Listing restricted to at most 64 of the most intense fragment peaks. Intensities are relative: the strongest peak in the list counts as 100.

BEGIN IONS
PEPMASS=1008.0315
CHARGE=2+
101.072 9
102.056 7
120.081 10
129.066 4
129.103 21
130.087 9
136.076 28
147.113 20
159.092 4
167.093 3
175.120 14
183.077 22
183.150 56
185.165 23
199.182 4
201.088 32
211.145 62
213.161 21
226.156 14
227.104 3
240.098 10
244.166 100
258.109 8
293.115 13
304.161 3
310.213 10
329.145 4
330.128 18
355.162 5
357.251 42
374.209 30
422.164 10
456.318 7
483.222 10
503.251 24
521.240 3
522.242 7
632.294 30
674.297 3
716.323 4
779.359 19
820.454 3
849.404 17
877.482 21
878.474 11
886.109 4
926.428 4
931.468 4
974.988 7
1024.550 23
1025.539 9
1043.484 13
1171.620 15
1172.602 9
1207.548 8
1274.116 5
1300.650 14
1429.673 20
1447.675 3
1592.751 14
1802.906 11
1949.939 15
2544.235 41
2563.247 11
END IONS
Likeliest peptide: VLPLYEEFFGSNYVLPK - 99%
Chemical formula: C99H143N19O26
Calculated monoisotopic mass: 2014.0452 Da
Bonds covered: 12 of 16
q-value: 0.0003
Neutral mass: 2014.048 Da
Explained peaks:
- immonium E, 102.056
- immonium F, 120.081
- y1-H2O, 129.103
- y1-NH3, 130.087
- immonium Y, 136.076
- y1, 147.113
- a2, 185.165
- b2, 213.161
- y2-H2O, 226.156
- y2, 244.166
- b3, 310.213
- y3, 357.251
- PLY internal, 374.209
- y4, 456.318
- PLYE internal, 503.251
- PLYEE internal, 632.294
- PLYEEF internal, 779.359
- y7, 820.454
- y8, 877.482
- y9, 1024.550
- y10, 1171.620
- y11, 1300.650
- y13, 1592.751
- y15, 1802.906

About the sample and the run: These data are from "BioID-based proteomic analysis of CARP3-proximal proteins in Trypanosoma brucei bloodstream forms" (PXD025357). Sample species: Trypanosoma brucei. For digestion, trypsin was used. Spectra were acquired on Q Exactive. Where isotope peaks gave a fragment's charge, it was converted to its singly charged m/z.